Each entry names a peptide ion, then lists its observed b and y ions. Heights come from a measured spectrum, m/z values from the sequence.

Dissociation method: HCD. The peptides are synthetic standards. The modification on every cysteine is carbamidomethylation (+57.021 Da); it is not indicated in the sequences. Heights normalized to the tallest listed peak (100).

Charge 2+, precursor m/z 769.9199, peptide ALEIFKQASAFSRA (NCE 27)
mz 185.128 abund 33 (b2)
mz 314.171 abund 92 (b3)
mz 427.255 abund 42 (b4)
mz 480.257 abund 8 (y4)
mz 483.262 abund 17 (y9^2)
mz 551.294 abund 17 (y5)
mz 556.796 abund 33 (y10^2)
mz 574.324 abund 17 (b5)
mz 613.338 abund 42 (y11^2)
mz 638.326 abund 33 (y6)
mz 677.859 abund 50 (y12^2)
mz 709.363 abund 50 (y7)
mz 725.396 abund 25 (b13^2)
mz 734.401 abund 33 (y13^2)
mz 830.477 abund 17 (b7)
mz 837.421 abund 100 (y8)
mz 901.514 abund 8 (b8)
mz 965.516 abund 58 (y9)
mz 1112.585 abund 75 (y10)
mz 1225.669 abund 8 (y11)

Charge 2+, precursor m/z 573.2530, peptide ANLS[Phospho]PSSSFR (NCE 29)
mz 175.119 abund 5 (y1)
mz 186.087 abund 48 (b2)
mz 299.171 abund 4 (b3)
mz 322.187 abund 2 (y2)
mz 340.672 abund 7 (y6^2)
mz 409.219 abund 5 (y3)
mz 480.713 abund 7 (y8^2)
mz 496.251 abund 8 (y4)
mz 537.734 abund 2 (y9^2)
mz 583.283 abund 14 (y5)
mz 680.336 abund 100 (y6)
mz 847.335 abund 19 (y7)
mz 960.419 abund 7 (y8)

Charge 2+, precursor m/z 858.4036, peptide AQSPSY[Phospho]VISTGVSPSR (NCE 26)
mz 175.119 abund 1 (y1)
mz 200.103 abund 13 (b2)
mz 287.135 abund 8 (b3)
mz 359.204 abund 12 (y3)
mz 446.236 abund 21 (y4)
mz 545.304 abund 2 (y5)
mz 602.326 abund 13 (y6)
mz 666.813 abund 1 (y12^2)
mz 703.373 abund 10 (y7)
mz 714.249 abund 2 (b6)
mz 715.340 abund 100 (y13^2)
mz 758.856 abund 54 (y14^2)
mz 790.405 abund 30 (y8)
mz 822.885 abund 1 (y15^2)
mz 903.489 abund 16 (y9)
mz 926.402 abund 7 (b8)
mz 1002.558 abund 10 (y10)
mz 1013.434 abund 1 (b9)
mz 1245.588 abund 3 (y11)
mz 1270.572 abund 3 (b12)
mz 1332.620 abund 4 (y12)
mz 1357.604 abund 1 (b13)
mz 1429.672 abund 14 (y13)
mz 1516.704 abund 11 (y14)

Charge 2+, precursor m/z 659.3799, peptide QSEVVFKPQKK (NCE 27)
mz 147.113 abund 38 (y1)
mz 216.098 abund 38 (b2)
mz 275.208 abund 15 (y2)
mz 345.140 abund 46 (b3)
mz 444.209 abund 31 (b4)
mz 500.319 abund 85 (y4)
mz 551.835 abund 23 (y9^2)
mz 595.351 abund 23 (y10^2)
mz 628.414 abund 46 (y5)
mz 690.346 abund 15 (b6)
mz 775.482 abund 100 (y6)
mz 874.551 abund 85 (y7)
mz 973.619 abund 46 (y8)
mz 1102.662 abund 23 (y9)
mz 1189.694 abund 15 (y10)

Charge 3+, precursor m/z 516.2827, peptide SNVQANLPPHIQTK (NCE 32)
mz 147.113 abund 6 (y1)
mz 202.082 abund 77 (b2)
mz 248.160 abund 6 (y2)
mz 301.151 abund 19 (b3)
mz 313.685 abund 5 (y5^2)
mz 362.211 abund 7 (y6^2)
mz 376.219 abund 5 (y3)
mz 410.737 abund 55 (y7^2)
mz 429.209 abund 2 (b4)
mz 467.279 abund 4 (y8^2)
mz 489.303 abund 7 (y4)
mz 500.246 abund 1 (b5)
mz 524.301 abund 2 (y9^2)
mz 559.819 abund 10 (y10^2)
mz 623.849 abund 4 (y11^2)
mz 626.362 abund 13 (y5)
mz 673.383 abund 3 (y12^2)
mz 723.415 abund 30 (y6)
mz 727.373 abund 1 (b7)
mz 730.404 abund 1 (y13^2)
mz 820.468 abund 100 (y7)
mz 933.552 abund 6 (y8)
mz 1047.595 abund 5 (y9)
mz 1118.632 abund 8 (y10)

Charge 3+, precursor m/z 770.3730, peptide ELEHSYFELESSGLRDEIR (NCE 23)
mz 175.119 abund 11 (y1)
mz 243.134 abund 8 (b2)
mz 288.203 abund 56 (y2)
mz 417.246 abund 8 (y3)
mz 509.235 abund 16 (b4)
mz 516.775 abund 14 (y9^2)
mz 596.267 abund 13 (b5)
mz 637.839 abund 12 (y11^2)
mz 702.360 abund 8 (y12^2)
mz 775.894 abund 29 (y13^2)
mz 857.426 abund 38 (y14^2)
mz 900.942 abund 100 (y15^2)
mz 946.937 abund 14 (b16^2)
mz 969.471 abund 46 (y16^2)
mz 1011.458 abund 57 (b17^2)
mz 1033.993 abund 32 (y17^2)

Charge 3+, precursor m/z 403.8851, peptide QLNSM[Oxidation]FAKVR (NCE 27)
mz 175.119 abund 39 (y1)
mz 201.645 abund 6 (y3^2)
mz 237.163 abund 10 (y4^2)
mz 242.150 abund 4 (b2)
mz 274.187 abund 30 (y2)
mz 310.698 abund 25 (y5^2)
mz 384.215 abund 25 (y6^2)
mz 402.282 abund 61 (y3)
mz 427.731 abund 77 (y7^2)
mz 443.225 abund 1 (b4)
mz 473.319 abund 68 (y4)
mz 484.753 abund 100 (y8^2)
mz 541.295 abund 13 (y9^2)
mz 620.388 abund 67 (y5)
mz 767.423 abund 7 (y6)
mz 854.455 abund 4 (y7)